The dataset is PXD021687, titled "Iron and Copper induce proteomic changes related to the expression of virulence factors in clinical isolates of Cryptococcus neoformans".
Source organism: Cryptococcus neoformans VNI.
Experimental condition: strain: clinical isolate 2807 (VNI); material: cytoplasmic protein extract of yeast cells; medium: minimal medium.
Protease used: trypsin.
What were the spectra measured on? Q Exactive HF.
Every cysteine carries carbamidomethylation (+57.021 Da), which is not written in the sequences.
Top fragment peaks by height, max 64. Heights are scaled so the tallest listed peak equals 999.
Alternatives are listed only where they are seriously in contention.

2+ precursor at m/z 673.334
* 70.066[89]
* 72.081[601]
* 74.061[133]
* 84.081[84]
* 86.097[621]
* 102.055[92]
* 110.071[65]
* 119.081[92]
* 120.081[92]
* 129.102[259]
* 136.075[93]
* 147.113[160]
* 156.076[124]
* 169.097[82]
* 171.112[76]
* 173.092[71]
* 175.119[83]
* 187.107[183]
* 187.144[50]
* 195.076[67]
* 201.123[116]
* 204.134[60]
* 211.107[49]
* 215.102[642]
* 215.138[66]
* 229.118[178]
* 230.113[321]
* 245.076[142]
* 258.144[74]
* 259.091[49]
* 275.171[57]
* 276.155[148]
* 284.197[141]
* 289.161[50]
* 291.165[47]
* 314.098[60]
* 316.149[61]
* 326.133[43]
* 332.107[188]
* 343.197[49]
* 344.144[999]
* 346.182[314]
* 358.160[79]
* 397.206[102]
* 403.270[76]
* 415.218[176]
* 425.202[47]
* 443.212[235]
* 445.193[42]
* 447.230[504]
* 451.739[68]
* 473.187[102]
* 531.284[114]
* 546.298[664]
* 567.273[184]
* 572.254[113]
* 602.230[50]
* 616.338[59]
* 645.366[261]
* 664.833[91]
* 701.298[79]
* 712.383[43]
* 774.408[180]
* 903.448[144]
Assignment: VDEVEEVVTGNR
Posterior probability: 0.99
PTMs: none
Molecular formula: C55H92N16O23
Intensity explained: 62%
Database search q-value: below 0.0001
Taxon: Cryptococcus neoformans
Observed mass: 1344.653 Da
Residues whose order the peaks leave open: V1-D2
Interpreted peaks: 72.08 = imm(V) | 74.06 = imm(T) | 102.06 = imm(E) | 175.12 = y1+ | 187.11 = a2+ | 201.12 = int VT | 211.11 = int EV-H2O | 215.10 = b2+ | 229.12 = int EV | 245.08 = int DE | 258.14 = int VTG | 259.09 = int EE | 289.16 = y2+ | 316.15 = a3+ | 326.13 = b3-H2O+ | 344.14 = b3+ | 346.18 = y3+ | 358.16 = int EVE | 415.22 = a4+ | 425.20 = b4-H2O+ | 443.21 = b4+ | 447.23 = y4+ | 473.19 = int DEVE | 546.30 = y5+ | 572.25 = b5+ | 645.37 = y6+ | 701.30 = b6+ | 774.41 = y7+ | 903.45 = y8+